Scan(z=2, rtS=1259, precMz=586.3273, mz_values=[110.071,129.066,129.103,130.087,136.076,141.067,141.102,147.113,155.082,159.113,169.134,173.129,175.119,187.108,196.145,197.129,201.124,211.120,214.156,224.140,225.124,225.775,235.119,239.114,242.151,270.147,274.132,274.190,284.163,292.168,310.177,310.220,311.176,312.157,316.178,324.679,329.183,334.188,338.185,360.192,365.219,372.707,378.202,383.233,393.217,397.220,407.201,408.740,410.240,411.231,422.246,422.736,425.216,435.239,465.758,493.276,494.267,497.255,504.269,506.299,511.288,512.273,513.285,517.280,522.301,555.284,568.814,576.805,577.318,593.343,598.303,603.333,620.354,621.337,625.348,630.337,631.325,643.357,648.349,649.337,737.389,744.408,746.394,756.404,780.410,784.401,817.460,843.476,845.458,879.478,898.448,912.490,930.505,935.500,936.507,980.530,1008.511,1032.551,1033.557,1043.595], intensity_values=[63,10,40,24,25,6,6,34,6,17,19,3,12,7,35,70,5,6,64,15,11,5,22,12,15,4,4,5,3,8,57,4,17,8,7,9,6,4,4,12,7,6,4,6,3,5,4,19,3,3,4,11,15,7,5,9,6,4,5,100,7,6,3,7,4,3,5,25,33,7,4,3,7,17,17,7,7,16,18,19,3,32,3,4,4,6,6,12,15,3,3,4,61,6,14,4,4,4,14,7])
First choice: QLSVTHPVYK
Match confidence: 99%
Molecular formula: C54H86N14O15
Precursor error: +0.3 ppm
Explained intensity: 73%
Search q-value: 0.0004
Neutral mass: 1170.640 Da
Peak annotations: immonium H = 110.071 | y1-H2O = 129.103 | y1-NH3 = 130.087 | immonium Y = 136.076 | y1 = 147.113 | internal SV-CO = 159.113 | internal PV-CO = 169.134 | internal LS-CO = 173.129 | internal SV = 187.108 | internal PV = 197.129 | internal LS = 201.124 | internal TH-CO = 211.120 | a2 = 214.156 | b2-H2O = 224.140 | b2-NH3 = 225.124 | internal HP = 235.119 | internal TH = 239.114 | b2 = 242.151 | y2-H2O = 292.168 | y2 = 310.177 | b3-H2O = 311.176 | b3-NH3 = 312.157 | b6-H2O^2+ = 324.679 | b3 = 329.183 | internal HPV = 334.188 | internal VTH = 338.185 | internal PVY = 360.192 | y6^2+ = 372.707 | b4-H2O = 410.240 | y7^2+ = 422.246 | b8-H2O^2+ = 422.736 | internal SVTH = 425.216 | internal VTHP = 435.239 | y8^2+ = 465.758 | internal HPVY = 497.255 | b9-H2O^2+ = 504.269 | y4 = 506.299 | b5-H2O = 511.288 | b5-NH3 = 512.273 | y9^2+ = 522.301 | parent-H2O^2+ = 577.318 | y5 = 643.357 | b6-H2O = 648.349 | b6-NH3 = 649.337 | y6 = 744.408 | y7 = 843.476 | b8-NH3 = 845.458 | y8-H2O = 912.490 | y8 = 930.505 | b9-NH3 = 1008.511 | y9 = 1043.595

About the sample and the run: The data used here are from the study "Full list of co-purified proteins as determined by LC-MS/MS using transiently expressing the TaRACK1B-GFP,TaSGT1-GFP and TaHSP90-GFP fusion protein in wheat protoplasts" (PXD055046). The sample was taken from Triticum aestivum. Conditions of this sample: material: protoplasts; genotype: transient expression of TaSGT1-GFP; treatment: bait TaSGT1-GFP; time: 16 h after transfection; extract: immunoprecipitation eluate. Digestion of the proteins employed trypsin. How were the ions fragmented? By HCD.